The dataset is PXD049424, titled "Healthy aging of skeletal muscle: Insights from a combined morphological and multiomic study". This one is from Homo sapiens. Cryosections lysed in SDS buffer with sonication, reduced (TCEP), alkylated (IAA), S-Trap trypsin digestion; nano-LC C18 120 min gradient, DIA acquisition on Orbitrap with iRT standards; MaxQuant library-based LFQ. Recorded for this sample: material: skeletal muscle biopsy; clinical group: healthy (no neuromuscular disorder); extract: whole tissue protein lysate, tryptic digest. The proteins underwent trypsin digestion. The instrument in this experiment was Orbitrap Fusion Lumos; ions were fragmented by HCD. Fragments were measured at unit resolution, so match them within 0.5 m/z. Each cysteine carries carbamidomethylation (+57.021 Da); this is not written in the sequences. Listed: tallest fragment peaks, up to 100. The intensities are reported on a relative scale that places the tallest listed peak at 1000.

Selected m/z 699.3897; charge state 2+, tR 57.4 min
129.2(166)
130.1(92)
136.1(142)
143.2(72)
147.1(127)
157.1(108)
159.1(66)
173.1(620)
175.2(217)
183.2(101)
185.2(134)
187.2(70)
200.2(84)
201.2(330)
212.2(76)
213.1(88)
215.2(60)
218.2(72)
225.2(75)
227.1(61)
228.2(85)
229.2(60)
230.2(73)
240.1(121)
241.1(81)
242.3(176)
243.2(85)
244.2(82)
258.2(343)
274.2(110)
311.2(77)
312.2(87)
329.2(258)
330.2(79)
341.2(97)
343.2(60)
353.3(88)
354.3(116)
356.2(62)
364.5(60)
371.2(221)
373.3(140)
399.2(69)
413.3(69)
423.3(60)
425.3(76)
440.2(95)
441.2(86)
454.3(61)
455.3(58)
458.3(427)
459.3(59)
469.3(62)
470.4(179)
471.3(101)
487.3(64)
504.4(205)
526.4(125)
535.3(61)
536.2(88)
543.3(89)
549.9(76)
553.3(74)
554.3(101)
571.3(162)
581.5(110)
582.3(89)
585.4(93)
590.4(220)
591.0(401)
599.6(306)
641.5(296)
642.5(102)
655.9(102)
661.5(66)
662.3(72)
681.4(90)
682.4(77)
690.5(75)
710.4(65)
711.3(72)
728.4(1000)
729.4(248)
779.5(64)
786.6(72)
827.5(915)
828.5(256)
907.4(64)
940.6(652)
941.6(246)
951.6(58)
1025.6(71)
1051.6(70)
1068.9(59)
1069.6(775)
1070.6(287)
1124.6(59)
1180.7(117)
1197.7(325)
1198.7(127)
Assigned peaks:
157.1: y1-H2O+
173.1: a2+
175.2: y1+
183.2: b2-H2O+
201.2: b2+
274.2: y2+
311.2: b3-H2O+
312.2: b3-NH3+
329.2: b3+
373.3: y3+
440.2: b4-H2O+
458.3: b4+
459.3: b4+ M+1
487.3: y4-NH3+
504.4: y4+
535.3: y9++
543.3: a5+
553.3: b5-H2O+
554.3: b5-NH3+
571.3: b5+
599.6: y10++
641.5: y5+
642.5: y5+ M+1
655.9: y11++
690.5: precursor-H2O++
710.4: y6-H2O+
711.3: y6-NH3+
728.4: y6+
729.4: y6+ M+1
827.5: y7+
828.5: y7+ M+1
940.6: y8+
941.6: y8+ M+1
1025.6: b9+
1051.6: y9-H2O+
1069.6: y9+
1070.6: y9+ M+1
1124.6: b10+
1180.7: y10-NH3+
1197.7: y10+
1198.7: y10+ M+1
What it could be: {"SLQELVSHMVVR": "90%"}
Modified residues: none; Molecular formula: C60H104N18O18S; Calculated monoisotopic mass: 1396.7497 Da; Bonds covered: 11 of 11; Organism: Homo sapiens; Measured neutral mass: 1396.765 Da